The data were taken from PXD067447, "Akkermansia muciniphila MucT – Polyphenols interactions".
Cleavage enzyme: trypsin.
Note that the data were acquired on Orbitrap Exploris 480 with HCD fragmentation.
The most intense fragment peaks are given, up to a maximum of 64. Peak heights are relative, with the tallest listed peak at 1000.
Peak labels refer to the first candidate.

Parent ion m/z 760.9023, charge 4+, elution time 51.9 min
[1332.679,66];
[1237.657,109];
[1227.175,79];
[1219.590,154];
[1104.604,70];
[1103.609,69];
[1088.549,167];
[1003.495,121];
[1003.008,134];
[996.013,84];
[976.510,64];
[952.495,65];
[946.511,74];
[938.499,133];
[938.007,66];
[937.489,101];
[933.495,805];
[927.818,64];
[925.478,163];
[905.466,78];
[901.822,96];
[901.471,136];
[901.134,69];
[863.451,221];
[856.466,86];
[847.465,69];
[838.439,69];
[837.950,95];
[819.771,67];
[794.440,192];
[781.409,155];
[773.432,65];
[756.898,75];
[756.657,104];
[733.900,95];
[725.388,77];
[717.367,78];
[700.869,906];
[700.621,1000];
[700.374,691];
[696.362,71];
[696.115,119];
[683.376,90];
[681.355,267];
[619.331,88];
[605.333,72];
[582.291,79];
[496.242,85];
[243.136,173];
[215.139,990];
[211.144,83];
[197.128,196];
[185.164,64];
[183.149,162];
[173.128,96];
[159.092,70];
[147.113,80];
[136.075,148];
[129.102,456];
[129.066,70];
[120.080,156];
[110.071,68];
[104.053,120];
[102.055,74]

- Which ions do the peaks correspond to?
  147.113 [y1 +K]; 496.242 [y4 +YGE]; 681.355 [y6 +GK]; 794.440 [y7 +L]; 925.478 [y8 +M]; 1088.549 [y9 +Y]; 1219.590 [y10 +M]; 1332.679 [y11 +I]; 717.367 [y12 2+ +T]; 781.409 [y13 2+ +K]; 837.950 [y14 2+ +L]; 1237.657 [y20 2+]; 863.451 [y21 3+ +N]; 901.134 [y22 3+ +L]; 933.495 [y23 3+ +P]; 700.374 [y23 4+]; 243.136 [b2 +EI]; 952.495 [b8]; 129.102 [y1-H2O]; 582.291 [b10-NH3 2+]; 102.055 [a1]; 215.139 [a2]; 756.657 [precursor-NH3 4+]; 183.149 [internal IP-CO]; 211.144 [internal IP]; 104.053 [imm. M]; 136.075 [imm. Y]; 159.092 [imm. W]; 700.621 [y23 4+ isotope]; 700.869 [y23 4+ 2nd isotope]; 901.471 [y22 3+ isotope]

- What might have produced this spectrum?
  EIPLNQEKVEWLKTIMYMLGKYGEK (confidence 0.99)